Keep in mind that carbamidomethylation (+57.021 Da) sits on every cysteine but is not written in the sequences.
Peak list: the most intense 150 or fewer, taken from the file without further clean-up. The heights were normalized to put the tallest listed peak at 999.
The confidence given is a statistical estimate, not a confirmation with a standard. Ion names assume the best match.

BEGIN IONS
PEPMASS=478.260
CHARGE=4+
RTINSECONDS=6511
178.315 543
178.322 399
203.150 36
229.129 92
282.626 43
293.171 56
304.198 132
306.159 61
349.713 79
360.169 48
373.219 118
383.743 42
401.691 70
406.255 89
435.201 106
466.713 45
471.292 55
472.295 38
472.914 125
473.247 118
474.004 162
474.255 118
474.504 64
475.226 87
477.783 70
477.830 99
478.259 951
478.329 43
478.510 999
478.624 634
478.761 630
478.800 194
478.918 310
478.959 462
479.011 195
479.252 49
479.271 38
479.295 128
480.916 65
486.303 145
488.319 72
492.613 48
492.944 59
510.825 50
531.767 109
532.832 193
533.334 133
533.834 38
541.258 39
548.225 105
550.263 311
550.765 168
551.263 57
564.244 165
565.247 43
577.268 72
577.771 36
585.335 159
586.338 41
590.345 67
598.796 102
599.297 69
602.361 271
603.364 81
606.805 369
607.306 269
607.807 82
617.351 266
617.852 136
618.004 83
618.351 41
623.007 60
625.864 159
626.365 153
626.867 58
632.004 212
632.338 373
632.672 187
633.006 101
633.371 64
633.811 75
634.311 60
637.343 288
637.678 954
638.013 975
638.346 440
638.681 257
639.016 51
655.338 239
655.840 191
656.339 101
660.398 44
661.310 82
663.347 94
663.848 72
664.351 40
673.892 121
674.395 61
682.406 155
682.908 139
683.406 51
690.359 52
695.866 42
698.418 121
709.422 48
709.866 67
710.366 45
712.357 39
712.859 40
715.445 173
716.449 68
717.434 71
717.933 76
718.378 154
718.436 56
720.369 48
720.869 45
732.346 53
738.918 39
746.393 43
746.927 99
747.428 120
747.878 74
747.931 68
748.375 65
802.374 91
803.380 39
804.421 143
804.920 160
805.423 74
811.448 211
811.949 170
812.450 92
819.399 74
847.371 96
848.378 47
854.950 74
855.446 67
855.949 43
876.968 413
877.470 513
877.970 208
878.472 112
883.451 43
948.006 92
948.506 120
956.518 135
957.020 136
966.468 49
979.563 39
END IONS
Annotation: y2 (306.16) | y3 (435.20) | y4 (564.24) | y4^2 (282.63) | y9^2 (550.26) | y10^2 (606.81) | y11^2 (663.35) | y12^2 (720.37) | z4 (548.23) | z5 (661.31) | z6 (732.35) | z7 (847.37) | z10^2 (598.80) | z11^2 (655.34) | z12^2 (712.36) | z13^2 (747.88) | z14^2 (804.42) | z15^2 (854.95) | z16^2 (883.45) | b5 (471.29) | b6 (585.34) | b6^2 (293.17) | b7 (698.42) | b7^2 (349.71) | b8^2 (406.26) | b12^2 (617.35) | b13^2 (673.89) | b14^3 (492.61) | c2 (203.15) | c3 (304.20) | c5 (488.32) | c6 (602.36) | c7 (715.45) | c10^2 (532.83) | c11^2 (590.35) | c13^2 (682.41) | c14^2 (746.93) | c15^2 (811.45) | c16^2 (876.97) | y9-H2O^2 (541.26) | z7+H (848.38) | p-NH3^4 (474.00) | p^4 (478.26) | p^3 (637.34) | p-NH3^4 iso1 (474.26) | p-NH3^4 iso2 (474.50) | p^4 iso1 (478.51) | p^4 iso2 (478.76) | b14^3 iso1 (492.94) | c10^2 iso1 (533.33) | c10^2 iso2 (533.83) | y9^2 iso1 (550.77) | y9^2 iso2 (551.26) | y4 iso1 (565.25) | b6 iso1 (586.34) | z10^2 iso1 (599.30) | c6 iso1 (603.36) | y10^2 iso1 (607.31) | y10^2 iso2 (607.81) | b12^2 iso1 (617.85) | b12^2 iso2 (618.35) | z11^2 iso1 (655.84) | z11^2 iso2 (656.34) | y11^2 iso1 (663.85) | y11^2 iso2 (664.35) | b13^2 iso1 (674.40) | c13^2 iso1 (682.91) | c13^2 iso2 (683.41) | z12^2 iso1 (712.86) | c7 iso1 (716.45) | y12^2 iso1 (720.87) | c14^2 iso1 (747.43) | c14^2 iso2 (747.93) | z13^2 iso1 (748.38) | z14^2 iso1 (804.92) | z14^2 iso2 (805.42) | c15^2 iso1 (811.95) | c15^2 iso2 (812.45) | z15^2 iso1 (855.45) | z15^2 iso2 (855.95) | c16^2 iso1 (877.47) | c16^2 iso2 (877.97) | c16^2 iso3 (878.47)
Leading candidate: KGTLANLLVHDALEEMR [very strong, 99%]
Formula: C82H140N24O26S
Bonds covered: 15 of 16
Stretches of unproven order: V9-H10

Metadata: Sample details: organism: Homo sapiens; method: Orbitrap Fusion Lumos, trypsin digest, EThcD. Protease used: trypsin. These are EThcD spectra.